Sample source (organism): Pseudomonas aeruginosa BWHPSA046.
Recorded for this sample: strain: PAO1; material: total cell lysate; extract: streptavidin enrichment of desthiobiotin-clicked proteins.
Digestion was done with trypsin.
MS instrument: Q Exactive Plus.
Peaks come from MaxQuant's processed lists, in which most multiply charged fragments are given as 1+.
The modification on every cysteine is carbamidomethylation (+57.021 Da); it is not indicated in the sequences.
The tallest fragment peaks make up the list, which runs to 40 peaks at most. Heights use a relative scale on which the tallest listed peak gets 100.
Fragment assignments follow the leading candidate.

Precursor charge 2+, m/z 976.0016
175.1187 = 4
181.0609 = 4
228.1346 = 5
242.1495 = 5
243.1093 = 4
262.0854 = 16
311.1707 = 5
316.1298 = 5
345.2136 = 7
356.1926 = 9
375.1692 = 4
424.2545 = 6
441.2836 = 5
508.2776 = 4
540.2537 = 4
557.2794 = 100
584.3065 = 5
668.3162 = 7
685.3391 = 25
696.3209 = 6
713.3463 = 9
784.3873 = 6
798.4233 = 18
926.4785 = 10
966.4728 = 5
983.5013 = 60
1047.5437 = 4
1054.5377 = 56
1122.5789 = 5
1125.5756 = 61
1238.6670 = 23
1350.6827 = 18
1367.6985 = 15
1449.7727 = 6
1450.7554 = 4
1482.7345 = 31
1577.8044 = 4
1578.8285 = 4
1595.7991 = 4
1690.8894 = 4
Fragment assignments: y1 +R (175.1187) | y5 (557.2794) | y6 +Q (685.3391) | y7 +L (798.4233) | y8 +Q (926.4785) | y9 +G (983.5013) | y10 +A (1054.5377) | y11 +A (1125.5756) | y12 +L (1238.6670) | y13 +E (1367.6985) | y14 +D (1482.7345) | y15 +L (1595.7991) | b3 +LGA (242.1495) | b4 +N (356.1926) | b6 +LD (584.3065) | b7 +E (713.3463) | y5-NH3 (540.2537) | y6-NH3 (668.3162) | y9-NH3 (966.4728) | y13-NH3 (1350.6827) | y15-H2O (1577.8044) | b7-NH3 (696.3209) | int. NL (228.1346) | int. GAN (243.1093)
Likeliest peptide: LGANLDELAAGQLQPGNNR (near certain)
Modified residues: none
Theoretical neutral mass: 1949.9919 Da
Matched intensity: 85%
Bond coverage: 13 of 18
Protein match: Na(+)-translocating NADH-quinone reductase subunit A (nqrA, Q9HZK6)
Stretches of unproven order: L1-A3, P15-N18